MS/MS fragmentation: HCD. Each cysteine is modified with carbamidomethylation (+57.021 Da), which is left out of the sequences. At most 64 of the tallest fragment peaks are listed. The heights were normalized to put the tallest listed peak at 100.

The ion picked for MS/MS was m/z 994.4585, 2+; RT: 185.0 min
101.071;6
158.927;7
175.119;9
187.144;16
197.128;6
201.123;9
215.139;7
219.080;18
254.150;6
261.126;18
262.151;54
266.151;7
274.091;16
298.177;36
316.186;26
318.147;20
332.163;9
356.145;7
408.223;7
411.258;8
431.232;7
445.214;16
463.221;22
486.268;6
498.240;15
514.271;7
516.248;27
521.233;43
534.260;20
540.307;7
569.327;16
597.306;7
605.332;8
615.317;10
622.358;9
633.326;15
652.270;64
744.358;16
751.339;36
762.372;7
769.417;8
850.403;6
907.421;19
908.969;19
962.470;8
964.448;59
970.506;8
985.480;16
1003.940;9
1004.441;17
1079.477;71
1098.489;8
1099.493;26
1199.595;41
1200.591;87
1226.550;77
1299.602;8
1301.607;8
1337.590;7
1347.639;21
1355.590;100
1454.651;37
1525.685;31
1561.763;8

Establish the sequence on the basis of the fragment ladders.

Precursor m/z 994.4585 at 2+ works out to 1986.902 Da neutral mass.

y series, C-terminal residue first, counted from water plus a proton (19.018):
y1 175.119: +156.101 = R
y2 262.151: +87.032 = S
y 521.233: +259.082 = a gap that may be C(+57.02) + V, or M + Q (this step gives no order)
y 652.270: +131.037 = M
y 751.339: +99.069 = V
y 850.403: +99.064 = V
y 907.421: +57.018 = G
y 964.448: +57.027 = G
y 1079.477: +115.029 = D
y 1226.550: +147.073 = F
y 1355.590: +129.040 = E
y 1454.651: +99.061 = V
y 1525.685: +71.034 = A
From the last y ion to the whole peptide (MH+): 462.22 = an unresolved gap

Take a proton (1.007) as the start and read the b series from the N-terminus:
b 316.186: +315.179 = an unresolved gap
b 463.221: +147.035 = M(+15.99)
b 534.260: +71.039 = A
b 633.326: +99.066 = V
b 762.372: +129.046 = E

These singly charged ions give only part of the sequence: [315.179 Da]M[+15.9949]AVEFDGGVVM[259.082 Da]SR.

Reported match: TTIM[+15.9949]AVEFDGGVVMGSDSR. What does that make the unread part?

The gap of 315.179 is TTI, calculated 315.179.
The gap of 259.082 is GSD, calculated 259.080.
The peptide's calculated mass is 1986.903 Da.

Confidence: 0.98
Fragment annotation:
175.119 → y1
187.144 → TI-CO internal
197.128 → TI-H2O internal
215.139 → TI internal
219.080 → M[+15.9949]A internal
261.126 → IM[+15.9949] internal
262.151 → y2
298.177 → b3-H2O
316.186 → b3
318.147 → M[+15.9949]AV internal
332.163 → IM[+15.9949]A internal
431.232 → IM[+15.9949]AV internal
445.214 → b4-H2O
463.221 → b4
516.248 → b5-H2O
521.233 → y5
534.260 → b5
569.327 → b6-CH4SO
605.332 → a6
615.317 → b6-H2O
633.326 → b6
652.270 → y6
744.358 → b7-H2O
751.339 → y7
762.372 → b7
850.403 → y8
907.421 → y9
964.448 → y10
1079.477 → y11
1226.550 → y12
1337.590 → y13-H2O
1355.590 → y13
1454.651 → y14
1525.685 → y15